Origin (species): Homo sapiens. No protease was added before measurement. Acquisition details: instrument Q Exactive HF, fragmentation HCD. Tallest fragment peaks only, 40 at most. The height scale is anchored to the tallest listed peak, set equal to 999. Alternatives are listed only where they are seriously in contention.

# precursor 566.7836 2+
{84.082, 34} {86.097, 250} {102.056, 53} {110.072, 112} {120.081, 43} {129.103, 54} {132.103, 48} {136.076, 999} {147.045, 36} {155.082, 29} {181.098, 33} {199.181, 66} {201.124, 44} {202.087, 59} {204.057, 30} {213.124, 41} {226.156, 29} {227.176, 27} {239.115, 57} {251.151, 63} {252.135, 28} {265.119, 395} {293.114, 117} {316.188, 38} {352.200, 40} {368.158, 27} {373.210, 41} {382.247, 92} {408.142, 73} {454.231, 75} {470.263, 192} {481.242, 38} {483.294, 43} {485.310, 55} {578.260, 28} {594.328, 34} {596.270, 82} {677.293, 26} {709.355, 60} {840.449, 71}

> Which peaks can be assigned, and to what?
132.10 = y1 +L, 382.25 = y3 +HL, 483.29 = y4 +T, 840.45 = y7 +DLE, 293.11 = b2 +YE, 408.14 = b3 +D, 227.18 = y2-H2O, 594.33 = y5-H2O, 265.12 = a2, 239.12 = internal-TH, 251.15 = internal-HL, 352.20 = internal-THL, 368.16 = internal-ETH, 481.24 = internal-LETH, 86.10 = immonium L/I, 102.06 = immonium E, 110.07 = immonium H, 136.08 = immonium Y

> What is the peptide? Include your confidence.
* YEDLETHLL | 99%

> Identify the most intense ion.
The identity of the m/z 136.076 peak is immonium Y: the immonium ion of tyrosine.

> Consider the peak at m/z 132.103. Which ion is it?
It is y1 at m/z 132.103: the last residue (L), charge 1+.